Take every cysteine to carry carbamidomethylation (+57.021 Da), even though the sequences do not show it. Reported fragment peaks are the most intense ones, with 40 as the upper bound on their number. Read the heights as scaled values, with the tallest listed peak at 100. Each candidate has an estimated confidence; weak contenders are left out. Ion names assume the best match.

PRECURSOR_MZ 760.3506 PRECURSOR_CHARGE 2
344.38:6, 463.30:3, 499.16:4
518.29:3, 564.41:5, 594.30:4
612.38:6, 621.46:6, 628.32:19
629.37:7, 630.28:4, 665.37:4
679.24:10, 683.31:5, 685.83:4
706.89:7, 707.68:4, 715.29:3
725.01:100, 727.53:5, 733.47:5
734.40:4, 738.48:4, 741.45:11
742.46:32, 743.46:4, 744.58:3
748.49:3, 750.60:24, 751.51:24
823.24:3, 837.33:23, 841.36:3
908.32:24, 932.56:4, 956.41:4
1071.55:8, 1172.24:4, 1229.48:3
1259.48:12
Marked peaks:
463.30: y5
564.41: y6
594.30: b5-18
612.38: b5
665.37: b6-18
679.24: y7
683.31: b6
823.24: b8-18
837.33: y9
841.36: b8
908.32: y10
956.41: b9
1071.55: y11
1229.48: b12
1259.48: y13
Peptide: LFSTYASADTGDSGK [99%]
Modified residues: none | Calculated mass: 1518.6838 Da | Explained intensity: 28% | Bond coverage: 8 of 14 | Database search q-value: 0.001 | Organism: Mus musculus | Specificity: one end was not made by the enzyme | Residues whose order the peaks leave open: L1-F2, S3-T4, S7-A8, G11-D12, S13-K15

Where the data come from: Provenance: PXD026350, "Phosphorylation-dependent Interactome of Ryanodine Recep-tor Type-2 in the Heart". organism=Mus musculus. The sample: material: heart ventricle lysate; treatment: anti-RyR2 antibody. Protease for the digest: trypsin. Precursors were fragmented using CID; instrument: LTQ Orbitrap Discovery. Low-resolution MS/MS; allow 0.5 m/z on fragment masses.